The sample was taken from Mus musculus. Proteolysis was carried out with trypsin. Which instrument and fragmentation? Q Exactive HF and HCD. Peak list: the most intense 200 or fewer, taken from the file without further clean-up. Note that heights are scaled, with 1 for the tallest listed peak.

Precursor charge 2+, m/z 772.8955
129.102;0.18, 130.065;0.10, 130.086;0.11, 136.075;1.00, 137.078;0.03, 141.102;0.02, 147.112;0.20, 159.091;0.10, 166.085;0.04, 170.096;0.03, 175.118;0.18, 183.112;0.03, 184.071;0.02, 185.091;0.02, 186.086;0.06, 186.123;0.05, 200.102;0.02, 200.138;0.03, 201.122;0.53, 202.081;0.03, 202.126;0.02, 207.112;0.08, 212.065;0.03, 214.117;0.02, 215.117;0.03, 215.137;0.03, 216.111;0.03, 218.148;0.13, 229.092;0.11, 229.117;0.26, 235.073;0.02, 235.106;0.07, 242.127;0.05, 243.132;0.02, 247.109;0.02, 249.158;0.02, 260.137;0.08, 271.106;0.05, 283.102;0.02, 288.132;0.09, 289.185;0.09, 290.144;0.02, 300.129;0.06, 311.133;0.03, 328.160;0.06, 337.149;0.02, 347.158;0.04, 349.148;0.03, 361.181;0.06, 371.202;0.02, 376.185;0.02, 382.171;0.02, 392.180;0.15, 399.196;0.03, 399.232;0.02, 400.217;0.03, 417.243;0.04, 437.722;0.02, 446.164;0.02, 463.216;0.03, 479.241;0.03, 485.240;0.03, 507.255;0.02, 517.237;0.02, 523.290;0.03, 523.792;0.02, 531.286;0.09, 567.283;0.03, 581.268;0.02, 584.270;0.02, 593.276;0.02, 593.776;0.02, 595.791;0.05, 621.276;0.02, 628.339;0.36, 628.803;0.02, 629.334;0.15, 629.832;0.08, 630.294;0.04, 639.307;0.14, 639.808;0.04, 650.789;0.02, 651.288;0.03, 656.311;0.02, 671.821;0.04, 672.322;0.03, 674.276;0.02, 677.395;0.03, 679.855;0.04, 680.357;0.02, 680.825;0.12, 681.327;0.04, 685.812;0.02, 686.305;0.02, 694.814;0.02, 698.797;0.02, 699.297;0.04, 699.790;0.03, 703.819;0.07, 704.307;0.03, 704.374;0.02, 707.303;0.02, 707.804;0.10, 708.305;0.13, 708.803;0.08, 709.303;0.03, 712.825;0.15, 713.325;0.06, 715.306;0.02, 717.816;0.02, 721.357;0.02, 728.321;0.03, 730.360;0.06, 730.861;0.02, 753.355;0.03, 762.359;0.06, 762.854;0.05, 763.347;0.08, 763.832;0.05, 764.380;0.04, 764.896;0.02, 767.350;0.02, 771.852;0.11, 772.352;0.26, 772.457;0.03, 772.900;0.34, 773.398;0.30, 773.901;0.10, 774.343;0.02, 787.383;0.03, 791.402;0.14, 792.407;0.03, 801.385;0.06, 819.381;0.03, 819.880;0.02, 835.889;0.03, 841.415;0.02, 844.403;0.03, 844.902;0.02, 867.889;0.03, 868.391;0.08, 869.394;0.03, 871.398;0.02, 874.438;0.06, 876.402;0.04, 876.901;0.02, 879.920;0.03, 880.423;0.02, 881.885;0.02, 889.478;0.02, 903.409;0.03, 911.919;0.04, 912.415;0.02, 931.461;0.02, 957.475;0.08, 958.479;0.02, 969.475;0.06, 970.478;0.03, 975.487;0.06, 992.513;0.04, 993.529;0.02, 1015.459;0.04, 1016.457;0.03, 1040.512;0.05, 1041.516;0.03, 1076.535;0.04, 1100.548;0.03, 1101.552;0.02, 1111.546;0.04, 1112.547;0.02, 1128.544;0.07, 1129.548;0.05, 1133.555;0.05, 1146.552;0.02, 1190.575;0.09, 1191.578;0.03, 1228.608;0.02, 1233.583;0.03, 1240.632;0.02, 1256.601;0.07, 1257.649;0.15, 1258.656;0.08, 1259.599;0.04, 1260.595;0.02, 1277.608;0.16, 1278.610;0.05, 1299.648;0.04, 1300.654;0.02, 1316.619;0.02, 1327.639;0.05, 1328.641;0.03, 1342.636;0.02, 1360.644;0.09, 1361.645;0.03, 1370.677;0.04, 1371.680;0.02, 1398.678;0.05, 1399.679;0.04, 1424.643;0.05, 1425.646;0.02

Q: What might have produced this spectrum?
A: WTPDRPDFIQAAK [firm]

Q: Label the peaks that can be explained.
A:
| m/z | ion |
|---|---|
| 129.10 | y1-18 |
| 130.09 | y1-17 |
| 147.11 | y1 |
| 159.09 | imm(W) |
| 200.14 | y2-18 |
| 201.12 | y2-17 |
| 202.13 | y2-17 M+1 |
| 218.15 | y2 |
| 260.14 | a2 |
| 288.13 | b2 |
| 289.19 | y3 |
| 376.19 | int. DFI |
| 399.23 | y4-18 |
| 400.22 | y4-17 |
| 417.24 | y4 |
| 523.29 | y9^2 |
| 523.79 | y9^2 M+1 |
| 581.27 | int. PDRPD |
| 628.80 | b10^2 |
| 629.33 | y11^2 |
| 629.83 | y11^2 M+1 |
| 656.31 | b5 |
| 677.40 | y6 |
| 679.86 | y12^2 |
| 680.36 | y12^2 M+1 |
| 753.36 | b6 |
| 764.38 | parent-17^2 |
| 868.39 | b7 |
| 869.39 | b7 M+1 |
| 889.48 | y8 |
| 1015.46 | b8 |
| 1016.46 | b8 M+1 |
| 1100.55 | a9 |
| 1101.55 | a9 M+1 |
| 1128.54 | b9 |
| 1129.55 | b9 M+1 |
| 1228.61 | a10 |
| 1240.63 | y11-17 |
| 1256.60 | b10 |
| 1257.65 | y11 |
| 1258.66 | y11 M+1 |
| 1299.65 | a11 |
| 1300.65 | a11 M+1 |
| 1327.64 | b11 |
| 1328.64 | b11 M+1 |
| 1370.68 | a12 |
| 1371.68 | a12 M+1 |
| 1398.68 | b12 |
| 1399.68 | b12 M+1 |

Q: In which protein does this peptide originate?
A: Nebulin (Neb, A0A571BF58), residues 6319 to 6331.